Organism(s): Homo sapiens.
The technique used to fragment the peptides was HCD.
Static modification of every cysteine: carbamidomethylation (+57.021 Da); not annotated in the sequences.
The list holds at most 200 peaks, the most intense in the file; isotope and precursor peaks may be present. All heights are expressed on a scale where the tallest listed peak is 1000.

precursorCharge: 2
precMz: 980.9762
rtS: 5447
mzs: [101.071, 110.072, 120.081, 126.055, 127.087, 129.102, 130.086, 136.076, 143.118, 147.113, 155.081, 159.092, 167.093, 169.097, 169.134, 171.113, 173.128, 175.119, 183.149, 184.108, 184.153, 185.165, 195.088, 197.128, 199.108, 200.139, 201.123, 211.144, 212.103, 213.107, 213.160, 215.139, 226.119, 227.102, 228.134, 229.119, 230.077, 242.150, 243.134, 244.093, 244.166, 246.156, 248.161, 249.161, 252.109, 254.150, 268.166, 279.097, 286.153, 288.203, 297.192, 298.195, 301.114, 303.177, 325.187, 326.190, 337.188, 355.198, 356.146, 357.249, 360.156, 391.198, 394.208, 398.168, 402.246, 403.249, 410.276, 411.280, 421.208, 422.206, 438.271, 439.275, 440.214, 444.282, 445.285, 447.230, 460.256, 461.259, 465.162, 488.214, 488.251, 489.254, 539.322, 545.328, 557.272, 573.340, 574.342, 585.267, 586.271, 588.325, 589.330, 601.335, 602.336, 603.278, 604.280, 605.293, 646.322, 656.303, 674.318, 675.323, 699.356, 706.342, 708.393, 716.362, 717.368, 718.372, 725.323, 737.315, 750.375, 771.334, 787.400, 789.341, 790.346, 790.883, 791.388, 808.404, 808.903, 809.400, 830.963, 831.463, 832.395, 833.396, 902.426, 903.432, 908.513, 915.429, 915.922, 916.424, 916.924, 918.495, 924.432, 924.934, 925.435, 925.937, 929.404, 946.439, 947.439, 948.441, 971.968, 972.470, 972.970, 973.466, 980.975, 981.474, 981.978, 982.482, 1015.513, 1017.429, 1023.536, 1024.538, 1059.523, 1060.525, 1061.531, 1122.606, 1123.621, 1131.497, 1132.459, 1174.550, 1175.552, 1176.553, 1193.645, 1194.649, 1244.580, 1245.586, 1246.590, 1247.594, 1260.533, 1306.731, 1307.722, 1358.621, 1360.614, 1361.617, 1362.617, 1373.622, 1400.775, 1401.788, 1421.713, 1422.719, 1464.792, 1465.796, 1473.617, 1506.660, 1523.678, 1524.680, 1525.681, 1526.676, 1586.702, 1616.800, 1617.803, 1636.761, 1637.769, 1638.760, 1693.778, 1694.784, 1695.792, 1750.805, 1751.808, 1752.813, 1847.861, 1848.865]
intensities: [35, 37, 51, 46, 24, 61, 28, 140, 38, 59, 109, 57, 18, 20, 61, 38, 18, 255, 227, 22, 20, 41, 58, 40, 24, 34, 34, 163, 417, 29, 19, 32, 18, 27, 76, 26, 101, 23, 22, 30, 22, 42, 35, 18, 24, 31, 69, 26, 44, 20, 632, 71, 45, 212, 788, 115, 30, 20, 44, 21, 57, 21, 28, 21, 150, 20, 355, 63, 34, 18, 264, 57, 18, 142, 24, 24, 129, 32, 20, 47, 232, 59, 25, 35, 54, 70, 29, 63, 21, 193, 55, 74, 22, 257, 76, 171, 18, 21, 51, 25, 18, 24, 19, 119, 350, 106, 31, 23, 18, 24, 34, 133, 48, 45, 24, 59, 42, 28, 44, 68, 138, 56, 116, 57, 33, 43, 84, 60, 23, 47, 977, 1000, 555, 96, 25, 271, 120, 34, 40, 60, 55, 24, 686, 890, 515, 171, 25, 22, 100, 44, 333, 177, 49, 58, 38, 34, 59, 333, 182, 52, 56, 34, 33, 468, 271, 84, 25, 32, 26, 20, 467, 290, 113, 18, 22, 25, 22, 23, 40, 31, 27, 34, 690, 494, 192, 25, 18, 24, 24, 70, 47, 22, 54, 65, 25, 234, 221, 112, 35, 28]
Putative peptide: IPGGIYN(+0.98)ADLNDEWVQR - 0.99
Elemental formula: C87H129N23O29
Bonds covered: 16 of 16
Source protein: Cystatin-SN (CST1, P01037)
Residues: 30-46
Neutral mass: 1959.938 Da
Assignments: y1+ (175.119), y2+ (303.177), y3+ (402.246), y4+ (588.325), y5+ (717.368), y6+ (832.395), y7+ (946.439), y8+ (1059.523), y9+ (1174.550), y10+ (1245.586), y11+ (1360.614), y12+ (1523.678), y13+ (1636.761), y14+ (1693.778), y15+ (1750.805), y16+ (1847.861), y16++ (924.432), b2+ (211.144), b3+ (268.166), b4+ (325.187), b5+ (438.271), b6+ (601.335), b7+ (716.362), b8+ (787.400), b9+ (902.426), b10+ (1015.513), b12+ (1244.580), b13+ (1373.622), y2-NH3+ (286.153), y5-H2O+ (699.356), y7-NH3+ (929.404), y12-NH3+ (1506.660), y16-H2O++ (915.429), y16-NH3++ (915.922), a2+ (183.149), a4+ (297.192), a5+ (410.276), a6+ (573.340), parent-H2O++ (971.968), parent-NH3++ (972.470), parent++ (980.975), int. PG-CO (127.087), int. GI-CO (143.118), int. PG (155.081), int. GI (171.113), int. LN-CO (200.139), int. DL-CO (201.123), int. PGG (212.103), int. LN (228.134), int. DL (229.119), int. ND (230.077), int. YN(+0.98) (279.097), int. GGIY (391.198), int. YN(+0.98)AD (465.162), int. PGGIY (488.251), int. PGGIYN(+0.98) (603.278), imm(Q) (101.071), imm(Y) (136.076), imm(W) (159.092), a2+ iso1 (184.153), int. PGG iso1 (213.107), a4+ iso1 (298.195), b4+ iso1 (326.190), y3+ iso1 (403.249), a5+ iso1 (411.280), b5+ iso1 (439.275), int. PGGIY iso1 (489.254), a6+ iso1 (574.342), y4+ iso1 (589.330), b6+ iso1 (602.336), int. PGGIYN(+0.98) iso1 (604.280), y5+ iso1 (718.372), y6+ iso1 (833.396), b9+ iso1 (903.432), y16-NH3++ iso1 (916.424), y16-NH3++ iso2 (916.924), y16++ iso1 (924.934), y16++ iso2 (925.435), y16++ iso3 (925.937), y7+ iso1 (947.439), y7+ iso2 (948.441), parent-NH3++ iso1 (972.970), parent-NH3++ iso2 (973.466), parent++ iso1 (981.474), parent++ iso2 (981.978), parent++ iso3 (982.482), y8+ iso1 (1060.525), y8+ iso2 (1061.531), y9+ iso1 (1175.552), y9+ iso2 (1176.553), y10+ iso1 (1246.590), y10+ iso2 (1247.594), y11+ iso1 (1361.617), y11+ iso2 (1362.617), y12+ iso1 (1524.680), y12+ iso2 (1525.681), y12+ iso3 (1526.676), y13+ iso1 (1637.769), y13+ iso2 (1638.760), y14+ iso1 (1694.784), y14+ iso2 (1695.792), y15+ iso1 (1751.808), y15+ iso2 (1752.813), y16+ iso1 (1848.865)